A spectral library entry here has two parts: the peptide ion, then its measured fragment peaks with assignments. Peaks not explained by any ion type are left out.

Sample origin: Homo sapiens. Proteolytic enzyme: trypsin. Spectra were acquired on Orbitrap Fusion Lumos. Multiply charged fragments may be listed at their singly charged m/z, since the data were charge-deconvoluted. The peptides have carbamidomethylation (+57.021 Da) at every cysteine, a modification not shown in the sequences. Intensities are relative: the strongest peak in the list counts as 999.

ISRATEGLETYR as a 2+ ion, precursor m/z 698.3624
mz 136.076 intens 26 immonium Y
mz 551.247 intens 20 y4-NH3
mz 568.274 intens 37 y4
mz 632.818 intens 16 y11-H2O++
mz 681.359 intens 15 y5
mz 689.854 intens 21 prec-NH3++
mz 715.371 intens 111 b7
mz 738.377 intens 16 y6
mz 811.422 intens 25 b8-NH3
mz 828.454 intens 84 b8
mz 957.494 intens 32 b9
mz 1039.522 intens 14 y9
mz 1265.614 intens 43 y11-NH3
mz 1282.636 intens 916 y11
mz 1395.721 intens 999 prec
Chance of being right: 0.95